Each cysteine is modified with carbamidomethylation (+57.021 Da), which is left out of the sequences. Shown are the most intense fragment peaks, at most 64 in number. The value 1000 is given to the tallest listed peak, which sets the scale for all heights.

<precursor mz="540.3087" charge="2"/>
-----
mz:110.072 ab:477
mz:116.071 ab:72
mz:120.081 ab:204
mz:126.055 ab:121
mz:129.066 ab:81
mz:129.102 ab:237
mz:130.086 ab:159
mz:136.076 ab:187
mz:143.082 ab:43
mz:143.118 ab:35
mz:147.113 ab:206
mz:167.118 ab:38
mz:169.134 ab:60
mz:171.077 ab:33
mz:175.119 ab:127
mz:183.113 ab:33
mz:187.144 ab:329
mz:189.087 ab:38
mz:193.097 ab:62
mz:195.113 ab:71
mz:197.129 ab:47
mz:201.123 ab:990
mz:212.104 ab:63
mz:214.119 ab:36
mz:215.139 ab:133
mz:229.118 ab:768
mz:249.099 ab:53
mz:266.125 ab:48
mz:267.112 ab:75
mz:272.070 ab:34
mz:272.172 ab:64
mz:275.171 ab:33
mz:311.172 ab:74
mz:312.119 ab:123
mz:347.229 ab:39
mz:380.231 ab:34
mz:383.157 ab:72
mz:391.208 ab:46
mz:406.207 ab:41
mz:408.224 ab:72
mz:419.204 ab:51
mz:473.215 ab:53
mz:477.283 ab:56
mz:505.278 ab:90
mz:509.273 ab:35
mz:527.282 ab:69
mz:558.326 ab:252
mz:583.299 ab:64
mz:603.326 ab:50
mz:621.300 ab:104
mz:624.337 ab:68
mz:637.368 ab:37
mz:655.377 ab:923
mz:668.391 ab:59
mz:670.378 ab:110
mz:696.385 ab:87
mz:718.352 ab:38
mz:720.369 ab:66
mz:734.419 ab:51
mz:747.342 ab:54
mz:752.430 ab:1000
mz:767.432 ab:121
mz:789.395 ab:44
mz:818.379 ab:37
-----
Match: DLVPPPNVTK (0.99)
Modified residues: none
Calculated mass: 1078.6023 Da
Error: +0.5 ppm
Intensity explained: 59%
Bond coverage: 6 of 9
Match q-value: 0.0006
Protein match: Uncharacterized protein LOC118279006 (LOC118279006, A0A9R0F3W3)
Location: 1738-1747
Species: Spodoptera frugiperda
Neutral mass: 1078.603 Da
Peak assignments: 752.430 [y7], 201.123 [a2], 655.377 [y6], 229.118 [b2], 558.326 [y5], 129.102 [y1-H2O], 147.113 [y1], 130.086 [y1-NH3], 505.278 [int. PPPNV], 311.172 [int. PNV], 408.224 [int. PPNV], 195.113 [int. PP], 212.104 [int. PN], 169.134 [int. VP-CO], 734.419 [y7-H2O], 197.129 [int. VP], 406.207 [int. PPPN], 347.229 [y3], 167.118 [int. PP-CO], 637.368 [y6-H2O], 214.119 [int. NV], 509.273 [int. PPNVT]

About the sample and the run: The study's record names Spodoptera frugiperda and Trichoplusia ni. Experimental condition: strain: Sf21; material: cells; extract: tryptic peptides, high pH reversed-phase prefractionated; method: MaxQuant Andromeda peak list, HCD FTMS. Proteolytic enzyme: trypsin. Charge deconvolution was applied to those fragments whose charge was readable.